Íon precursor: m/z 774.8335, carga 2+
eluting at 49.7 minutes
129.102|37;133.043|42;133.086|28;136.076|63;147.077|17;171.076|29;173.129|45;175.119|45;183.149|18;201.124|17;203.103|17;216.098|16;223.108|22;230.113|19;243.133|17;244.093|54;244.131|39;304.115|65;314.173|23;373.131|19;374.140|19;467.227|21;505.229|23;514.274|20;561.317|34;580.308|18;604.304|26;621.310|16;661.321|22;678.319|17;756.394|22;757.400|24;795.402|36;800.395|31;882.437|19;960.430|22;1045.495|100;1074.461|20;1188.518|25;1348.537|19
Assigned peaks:
136.076 → immonium Y
175.119 → y1+
173.129 → a2+
133.043 → immonium C(cam)
800.395 → y6+
1188.518 → y9+
960.430 → y7+
467.227 → y3+
1074.461 → y8+
1348.537 → y10+
580.308 → y4+
201.124 → b2+
Peptide: SLC[+57.0215]NNC[+57.0215]GYLYER
Assignment confidence: confident
Next best: n/a
Mods: carbamidomethylation on C3 and carbamidomethylation on C6; Formula: C64H97N19O22S2; Theoretical neutral mass: 1547.6497 Da; Intensity explained: 32%; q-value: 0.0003; Measured neutral mass: 1547.652 Da; Residues the ladder does not order: S1-L2, G7-Y8, Y10-E11

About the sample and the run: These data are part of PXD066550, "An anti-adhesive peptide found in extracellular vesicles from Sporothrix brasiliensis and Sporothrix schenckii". Species sampled: Sporothrix sp. Digest: trypsin. The peptide ions were fragmented by HCD; the mass spectrometer was Orbitrap Exploris 480.